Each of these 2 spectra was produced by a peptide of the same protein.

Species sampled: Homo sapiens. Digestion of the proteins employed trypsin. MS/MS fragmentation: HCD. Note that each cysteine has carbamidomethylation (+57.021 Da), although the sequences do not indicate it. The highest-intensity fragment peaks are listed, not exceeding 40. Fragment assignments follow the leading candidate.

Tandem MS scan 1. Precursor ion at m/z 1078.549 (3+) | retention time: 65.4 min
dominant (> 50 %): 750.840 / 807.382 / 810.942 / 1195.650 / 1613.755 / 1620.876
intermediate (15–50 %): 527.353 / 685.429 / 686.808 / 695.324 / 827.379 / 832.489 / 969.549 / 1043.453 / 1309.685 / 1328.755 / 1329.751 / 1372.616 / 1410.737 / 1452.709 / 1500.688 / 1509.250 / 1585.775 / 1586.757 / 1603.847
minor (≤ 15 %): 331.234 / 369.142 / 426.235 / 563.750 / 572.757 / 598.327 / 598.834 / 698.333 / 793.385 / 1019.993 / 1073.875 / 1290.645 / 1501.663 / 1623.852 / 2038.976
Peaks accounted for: y3 331.234, internal PLTN 426.235, y5 527.353, b10-H2O(2+) 563.750, b10(2+) 572.757, y11(2+) 598.327, y11(2+)+i 598.834, y7 685.429, b12(2+) 686.808, b6 698.333, b13(2+) 750.840, b14(2+) 807.382, y15(2+) 810.942, b7 827.379, y8 832.489, y9 969.549, b18(2+) 1019.993, b9 1043.453, y11 1195.650, y12 1309.685, b12 1372.616, y13 1410.737, b13 1500.688, y15-NH3 1603.847, b14 1613.755, y15 1620.876, b18 2038.976
Best hit: GERHFAESETLDQLPLTNPEHFGTPVIAK
Certainty: 99%

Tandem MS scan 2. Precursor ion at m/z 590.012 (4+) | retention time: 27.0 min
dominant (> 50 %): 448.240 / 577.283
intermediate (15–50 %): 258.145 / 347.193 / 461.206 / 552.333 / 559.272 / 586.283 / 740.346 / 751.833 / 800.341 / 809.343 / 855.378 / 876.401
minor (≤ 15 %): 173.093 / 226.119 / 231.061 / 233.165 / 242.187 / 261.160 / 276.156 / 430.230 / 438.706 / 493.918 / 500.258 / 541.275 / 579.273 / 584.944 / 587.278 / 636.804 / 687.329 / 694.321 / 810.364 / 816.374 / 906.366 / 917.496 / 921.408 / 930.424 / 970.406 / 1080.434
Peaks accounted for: internal TA 173.093, internal DD 231.061, b2 242.187, y2-H2O 258.145, y2 276.156, y3 347.193, y4-H2O 430.230, y4 448.240, y5-H2O 559.272, y5 577.283, b5 586.283, b10(2+) 587.278, b11(2+) 636.804, b6 687.329, b12(2+) 694.321, y6 740.346, b13(2+) 751.833, b14-H2O(2+) 800.341, b14(2+) 809.343, b7 816.374, y7 855.378, b8 930.424, y8 970.406
Best hit: LKDNDTENKDVDDDYETAEK
Certainty: 99%

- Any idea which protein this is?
  AT-rich interactive domain-containing protein 4A (ARID4A, P29374).

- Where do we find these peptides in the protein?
  GERHFAESETLDQLPLTNPEHFGTPVIAK (110-138), LKDNDTENKDVDDDYETAEK (493-512).

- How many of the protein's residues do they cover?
  4%, that is 49 of 1257 residues.